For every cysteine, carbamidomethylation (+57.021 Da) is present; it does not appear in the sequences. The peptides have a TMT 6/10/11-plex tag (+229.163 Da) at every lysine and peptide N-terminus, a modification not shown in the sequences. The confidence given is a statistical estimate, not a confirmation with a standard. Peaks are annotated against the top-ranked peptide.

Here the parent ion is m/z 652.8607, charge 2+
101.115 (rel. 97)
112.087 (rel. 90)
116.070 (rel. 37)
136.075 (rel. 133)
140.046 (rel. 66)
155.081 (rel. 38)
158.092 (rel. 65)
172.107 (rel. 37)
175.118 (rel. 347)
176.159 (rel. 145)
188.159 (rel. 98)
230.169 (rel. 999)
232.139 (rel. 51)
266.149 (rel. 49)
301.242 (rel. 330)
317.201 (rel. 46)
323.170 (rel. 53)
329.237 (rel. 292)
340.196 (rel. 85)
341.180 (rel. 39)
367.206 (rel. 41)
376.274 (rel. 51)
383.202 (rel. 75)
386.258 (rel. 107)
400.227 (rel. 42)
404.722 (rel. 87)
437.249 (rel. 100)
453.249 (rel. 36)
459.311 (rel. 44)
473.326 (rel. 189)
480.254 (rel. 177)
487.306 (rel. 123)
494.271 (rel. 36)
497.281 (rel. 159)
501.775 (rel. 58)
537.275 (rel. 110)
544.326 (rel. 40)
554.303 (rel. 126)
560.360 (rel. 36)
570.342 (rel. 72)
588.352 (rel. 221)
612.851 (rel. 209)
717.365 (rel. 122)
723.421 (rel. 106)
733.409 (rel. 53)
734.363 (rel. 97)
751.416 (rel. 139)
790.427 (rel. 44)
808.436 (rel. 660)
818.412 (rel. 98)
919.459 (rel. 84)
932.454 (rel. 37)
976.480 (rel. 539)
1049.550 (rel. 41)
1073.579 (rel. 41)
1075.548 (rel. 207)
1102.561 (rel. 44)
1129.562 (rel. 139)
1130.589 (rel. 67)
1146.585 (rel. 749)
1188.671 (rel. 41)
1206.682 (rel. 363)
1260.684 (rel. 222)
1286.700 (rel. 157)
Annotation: 175.118: y1+, 232.139: y2+, 400.227: y4+, 497.281: y5+, 554.303: y6+, 717.365: y7+, 818.412: y8+, 919.459: y9+, 976.480: y10+, 329.237: b1+, 386.258: b2+, 487.306: b3+, 588.352: b4+, 751.416: b5+, 808.436: b6+, 1073.579: b9+, 1130.589: b10+, 158.092: y1-NH3+, 383.202: y4-NH3+, 480.254: y5-NH3+, 537.275: y6-NH3+, 570.342: b4-H2O+, 733.409: b5-H2O+, 790.427: b6-H2O+, 301.242: a1+, 459.311: a3+, 560.360: a4+, 723.421: a5+, 155.081: internal GP, 266.149: internal PPA, 323.170: internal GPPA, 112.087: R-NH3 immonium, 136.075: Y immonium, 230.169: tag ion
Interpretation: VGTTYGPPAGR
ID confidence: 99%
Modified residues: only the fixed ones; Calculated mass: 1303.7087 Da; Error: -1.4 ppm; Cleavages seen: 9 of 10; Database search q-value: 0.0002; Protein's organism: Nematostella vectensis; Precursor neutral mass: 1303.707 Da

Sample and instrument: Material from Nematostella vectensis was analysed. Sample conditions: material: decellularized mesoglea (extracellular matrix). The protease used was trypsin. Spectra were acquired on Q Exactive.